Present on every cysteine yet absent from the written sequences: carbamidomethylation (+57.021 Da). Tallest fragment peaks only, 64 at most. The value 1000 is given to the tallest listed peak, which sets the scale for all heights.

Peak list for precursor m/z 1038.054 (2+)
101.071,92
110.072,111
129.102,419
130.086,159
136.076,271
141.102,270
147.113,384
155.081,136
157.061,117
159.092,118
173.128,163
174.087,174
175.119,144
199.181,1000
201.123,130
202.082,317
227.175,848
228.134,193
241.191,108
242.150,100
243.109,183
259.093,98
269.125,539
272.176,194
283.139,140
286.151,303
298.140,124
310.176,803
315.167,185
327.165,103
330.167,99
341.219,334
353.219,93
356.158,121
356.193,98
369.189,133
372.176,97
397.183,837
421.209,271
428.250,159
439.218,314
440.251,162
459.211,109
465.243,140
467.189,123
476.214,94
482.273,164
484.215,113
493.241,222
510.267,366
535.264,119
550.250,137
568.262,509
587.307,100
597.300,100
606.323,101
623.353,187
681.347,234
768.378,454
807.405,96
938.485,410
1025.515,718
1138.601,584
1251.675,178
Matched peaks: 147.113 = y1; 310.176 = y2; 439.218 = y3; 568.262 = y4; 681.347 = y5; 768.378 = y6; 938.485 = y8; 1025.515 = y9; 1138.601 = y10; 1251.675 = y11; 227.175 = b2; 341.219 = b3; 428.250 = b4; 129.102 = y1-H2O; 130.086 = y1-NH3; 421.209 = y3-H2O; 550.250 = y4-H2O; 807.405 = b8-NH3; 199.181 = a2; 155.081 = PG internal; 173.128 = LS-CO internal; 174.087 = NS-CO internal; 201.123 = LS internal; 202.082 = NS internal; 228.134 = LN internal; 242.150 = QI internal; 243.109 = NQ internal; 259.093 = EE internal; 269.125 = PGN internal; 315.167 = LNS internal; 330.167 = SIE internal; 356.158 = NSPG internal; 356.193 = NQI internal; 372.176 = IEE internal; 397.183 = PGNQ internal; 459.211 = SIEE internal; 510.267 = PGNQI internal; 623.353 = PGNQIL internal; 101.071 = immonium Q; 136.076 = immonium Y
Best candidate: ILNSPGNQILSGLSIEEYK, probability 99%
Modifications: none
Molecular formula: C92H151N23O31
Calculated mass: 2074.0946 Da
Source protein: cGMP-specific 3',5'-cyclic phosphodiesterase (PDE5A, O76074)
Residues: 692-710
Neutral mass: 2074.093 Da
Order taken from the database: P5-Q8, G12-L13

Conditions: The biological source of the sample is Homo sapiens. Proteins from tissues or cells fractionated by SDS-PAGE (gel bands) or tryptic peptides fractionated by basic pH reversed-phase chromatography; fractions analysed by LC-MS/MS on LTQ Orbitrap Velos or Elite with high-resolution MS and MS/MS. Sample details: clinical group: histologically normal; time: adult; material: platelets; extract: basic reversed-phase peptide fractionation; method: basic reversed-phase fractionation, LTQ Orbitrap Velos; fraction: 02. Ions fragmented via HCD.